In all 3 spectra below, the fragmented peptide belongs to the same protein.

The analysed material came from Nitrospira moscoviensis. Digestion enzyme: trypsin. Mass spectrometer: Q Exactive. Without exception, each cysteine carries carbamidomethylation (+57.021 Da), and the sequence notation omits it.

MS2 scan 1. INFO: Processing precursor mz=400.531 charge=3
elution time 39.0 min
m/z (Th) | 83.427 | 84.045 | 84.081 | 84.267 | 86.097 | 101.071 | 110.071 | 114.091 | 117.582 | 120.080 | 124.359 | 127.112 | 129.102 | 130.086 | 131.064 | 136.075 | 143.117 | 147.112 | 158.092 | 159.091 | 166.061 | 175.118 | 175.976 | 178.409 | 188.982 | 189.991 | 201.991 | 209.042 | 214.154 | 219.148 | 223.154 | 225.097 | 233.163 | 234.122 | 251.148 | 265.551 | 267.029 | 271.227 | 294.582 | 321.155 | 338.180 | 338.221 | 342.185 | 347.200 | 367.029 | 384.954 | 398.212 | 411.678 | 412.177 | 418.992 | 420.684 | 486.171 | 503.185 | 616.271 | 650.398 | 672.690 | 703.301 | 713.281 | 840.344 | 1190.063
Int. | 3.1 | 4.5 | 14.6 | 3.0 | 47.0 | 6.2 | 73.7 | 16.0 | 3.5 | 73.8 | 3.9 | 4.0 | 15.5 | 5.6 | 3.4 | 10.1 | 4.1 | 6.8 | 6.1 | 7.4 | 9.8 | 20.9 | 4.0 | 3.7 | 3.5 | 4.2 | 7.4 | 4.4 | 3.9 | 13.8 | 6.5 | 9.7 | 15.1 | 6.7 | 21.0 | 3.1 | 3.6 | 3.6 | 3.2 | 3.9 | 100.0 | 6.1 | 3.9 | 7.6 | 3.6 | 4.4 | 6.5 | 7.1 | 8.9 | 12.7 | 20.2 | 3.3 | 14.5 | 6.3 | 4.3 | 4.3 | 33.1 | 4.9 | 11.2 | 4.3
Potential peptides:
  VFLHSYDYR [0.99]
Labelled peaks: imm. L/I at 86.097, imm. H at 110.071, imm. F at 120.080, imm. Y at 136.075, y1-NH3 at 158.092, y1 at 175.118, a2 at 219.148, LH-CO internal at 223.154, HS internal at 225.097, LH internal at 251.148, y2-NH3 at 321.155, y2 at 338.180, y6-H2O++ at 411.678, y6++ at 420.684, HSYD internal at 503.185, y4 at 616.271, y5 at 703.301

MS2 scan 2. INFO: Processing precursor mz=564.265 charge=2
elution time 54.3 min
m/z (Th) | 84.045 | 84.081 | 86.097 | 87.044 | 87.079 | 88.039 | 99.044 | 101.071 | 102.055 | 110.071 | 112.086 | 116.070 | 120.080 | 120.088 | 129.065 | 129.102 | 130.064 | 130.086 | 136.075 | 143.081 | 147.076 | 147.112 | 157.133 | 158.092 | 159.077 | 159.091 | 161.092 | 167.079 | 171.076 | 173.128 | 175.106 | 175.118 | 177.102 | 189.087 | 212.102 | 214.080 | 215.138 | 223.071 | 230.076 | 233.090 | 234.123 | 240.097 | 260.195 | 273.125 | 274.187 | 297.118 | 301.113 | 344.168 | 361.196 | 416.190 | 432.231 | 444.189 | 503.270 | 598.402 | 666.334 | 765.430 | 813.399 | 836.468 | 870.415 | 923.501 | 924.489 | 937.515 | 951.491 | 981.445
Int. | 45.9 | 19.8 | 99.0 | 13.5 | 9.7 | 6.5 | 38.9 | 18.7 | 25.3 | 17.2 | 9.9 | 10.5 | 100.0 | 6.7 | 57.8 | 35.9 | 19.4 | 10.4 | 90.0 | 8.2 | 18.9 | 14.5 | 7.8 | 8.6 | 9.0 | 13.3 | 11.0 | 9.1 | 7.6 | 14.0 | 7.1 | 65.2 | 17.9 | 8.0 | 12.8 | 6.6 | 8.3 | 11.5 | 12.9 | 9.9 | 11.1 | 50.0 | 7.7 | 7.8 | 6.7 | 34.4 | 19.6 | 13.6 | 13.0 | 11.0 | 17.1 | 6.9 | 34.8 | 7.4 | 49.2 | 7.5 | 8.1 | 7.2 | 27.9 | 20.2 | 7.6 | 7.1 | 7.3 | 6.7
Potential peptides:
  EQGFYAAWR [0.99]
Labelled peaks: imm. E-H2O at 84.045, imm. Q at 101.071, a1 at 102.055, imm. R-NH3 at 112.086, imm. F at 120.080, imm. Y at 136.075, AA internal at 143.081, y1-NH3 at 158.092, imm. W at 159.091, y1 at 175.118, b2-H2O at 240.097, b3-H2O at 297.118, y2-NH3 at 344.168, y2 at 361.196, y3 at 432.231, b4-H2O at 444.189, y4 at 503.270, y5 at 666.334, y6 at 813.399, y7 at 870.415, y8-NH3 at 981.445

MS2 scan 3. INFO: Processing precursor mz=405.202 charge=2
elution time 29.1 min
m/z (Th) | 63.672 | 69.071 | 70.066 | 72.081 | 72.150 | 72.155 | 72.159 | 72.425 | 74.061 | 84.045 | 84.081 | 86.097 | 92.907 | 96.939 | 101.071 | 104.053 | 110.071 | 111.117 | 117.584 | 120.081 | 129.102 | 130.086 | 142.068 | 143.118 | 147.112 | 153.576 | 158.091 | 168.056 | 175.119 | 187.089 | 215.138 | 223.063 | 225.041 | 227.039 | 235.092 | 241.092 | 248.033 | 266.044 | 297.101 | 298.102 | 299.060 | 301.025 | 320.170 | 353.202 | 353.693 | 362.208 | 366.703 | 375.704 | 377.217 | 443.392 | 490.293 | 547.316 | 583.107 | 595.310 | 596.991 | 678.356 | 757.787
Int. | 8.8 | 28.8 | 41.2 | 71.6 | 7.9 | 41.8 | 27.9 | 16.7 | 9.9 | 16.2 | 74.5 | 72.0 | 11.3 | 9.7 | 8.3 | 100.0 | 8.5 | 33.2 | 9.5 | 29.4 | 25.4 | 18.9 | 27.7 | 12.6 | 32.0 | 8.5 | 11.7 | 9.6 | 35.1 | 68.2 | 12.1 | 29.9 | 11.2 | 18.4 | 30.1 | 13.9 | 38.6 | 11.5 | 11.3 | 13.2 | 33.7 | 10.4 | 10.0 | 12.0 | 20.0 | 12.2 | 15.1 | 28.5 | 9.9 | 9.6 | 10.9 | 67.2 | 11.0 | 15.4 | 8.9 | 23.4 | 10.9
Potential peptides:
  MMGLTTR [0.99]
Labelled peaks: imm. T at 74.061, imm. L/I at 86.097, imm. M at 104.053, y1-NH3 at 158.091, y1 at 175.119, a2 at 235.092, y3 at 377.217, y4 at 490.293, y5 at 547.316, y6 at 678.356

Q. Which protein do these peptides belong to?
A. Probable inorganic carbon transporter subunit DabA (dabA, A0A0K2GK39).

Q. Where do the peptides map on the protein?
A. EQGFYAAWR (220-228), MMGLTTR (749-755), VFLHSYDYR (926-934).

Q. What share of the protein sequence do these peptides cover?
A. That is 25 of 1079 residues, so 2%.